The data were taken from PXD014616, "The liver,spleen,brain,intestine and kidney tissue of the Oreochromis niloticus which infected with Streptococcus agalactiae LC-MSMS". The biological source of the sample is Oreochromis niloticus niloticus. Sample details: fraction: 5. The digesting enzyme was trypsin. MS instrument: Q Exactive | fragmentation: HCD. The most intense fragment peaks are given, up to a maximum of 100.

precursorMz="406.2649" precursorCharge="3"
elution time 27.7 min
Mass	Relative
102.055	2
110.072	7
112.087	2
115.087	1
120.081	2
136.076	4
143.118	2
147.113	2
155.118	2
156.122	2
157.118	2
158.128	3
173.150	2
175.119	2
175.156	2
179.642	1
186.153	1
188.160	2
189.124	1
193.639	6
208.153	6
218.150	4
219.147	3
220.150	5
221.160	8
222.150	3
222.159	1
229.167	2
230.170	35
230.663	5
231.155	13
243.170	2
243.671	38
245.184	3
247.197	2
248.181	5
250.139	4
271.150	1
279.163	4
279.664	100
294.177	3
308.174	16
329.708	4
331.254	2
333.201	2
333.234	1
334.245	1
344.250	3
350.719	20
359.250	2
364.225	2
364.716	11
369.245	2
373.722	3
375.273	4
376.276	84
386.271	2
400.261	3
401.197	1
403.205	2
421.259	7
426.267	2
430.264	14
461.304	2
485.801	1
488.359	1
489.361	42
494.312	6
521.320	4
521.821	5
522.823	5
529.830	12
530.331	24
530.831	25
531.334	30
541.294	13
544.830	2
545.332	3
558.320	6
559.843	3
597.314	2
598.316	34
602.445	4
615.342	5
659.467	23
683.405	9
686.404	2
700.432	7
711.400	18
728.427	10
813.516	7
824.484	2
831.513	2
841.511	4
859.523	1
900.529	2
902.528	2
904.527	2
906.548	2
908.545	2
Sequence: [TMT6plex]-RDGVALK[TMT6plex], 40%; alternatively [TMT6plex]-RGDVALK[TMT6plex], 15%
Peaks accounted for under the best match: 112.087 -> imm R-NH3; 193.639 -> b1++; 230.170 -> cleaved tag; 245.184 -> y2++; 271.150 -> b3-NH3++; 279.664 -> b3++; 359.250 -> y1-NH3; 364.716 -> b5++; 376.276 -> y1; 386.271 -> b1; 400.261 -> parent-H2O+++; 421.259 -> b6++; 489.361 -> y2; 530.331 -> a3; 541.294 -> b3-NH3; 558.320 -> b3; 659.467 -> y4; 700.432 -> a5; 711.400 -> b5-NH3; 728.427 -> b5; 813.516 -> a6; 824.484 -> b6-NH3; 831.513 -> y6; 841.511 -> b6